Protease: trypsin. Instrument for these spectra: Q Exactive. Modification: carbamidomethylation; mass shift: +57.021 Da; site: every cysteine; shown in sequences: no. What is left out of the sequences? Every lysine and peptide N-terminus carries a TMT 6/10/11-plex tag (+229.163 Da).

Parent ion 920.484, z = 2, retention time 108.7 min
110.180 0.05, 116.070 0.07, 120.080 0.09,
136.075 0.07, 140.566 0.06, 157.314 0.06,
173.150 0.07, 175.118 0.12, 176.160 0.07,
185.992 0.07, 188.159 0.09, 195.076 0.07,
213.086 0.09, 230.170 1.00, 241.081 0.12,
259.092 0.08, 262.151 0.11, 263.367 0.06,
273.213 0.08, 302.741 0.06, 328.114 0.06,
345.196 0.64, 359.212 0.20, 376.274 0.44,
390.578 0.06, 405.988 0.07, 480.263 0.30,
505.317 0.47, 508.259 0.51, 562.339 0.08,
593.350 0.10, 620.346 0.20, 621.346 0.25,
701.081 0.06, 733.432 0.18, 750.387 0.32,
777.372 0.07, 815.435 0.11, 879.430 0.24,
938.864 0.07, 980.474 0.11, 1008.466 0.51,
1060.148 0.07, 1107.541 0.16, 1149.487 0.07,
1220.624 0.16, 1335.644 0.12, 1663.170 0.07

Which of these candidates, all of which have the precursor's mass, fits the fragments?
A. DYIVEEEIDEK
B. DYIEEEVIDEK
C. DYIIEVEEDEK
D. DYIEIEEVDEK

Answer: B, DYIEEEVIDEK. b and y ions matched: 10 for A, 13 for B, 8 for C and 9 for D.

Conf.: 99%
Fragment matches: imm Y = 136.08, cleaved tag = 230.17, int. EE-H2O = 241.08, int. EE = 259.09, b1 = 345.20, y1 = 376.27, a2 = 480.26, y2 = 505.32, b2 = 508.26, a3 = 593.35, y3 = 620.35, b3 = 621.35, y4 = 733.43, b4 = 750.39, b5 = 879.43, a6 = 980.47, b6 = 1008.47, b7 = 1107.54, b8 = 1220.62, b9 = 1335.64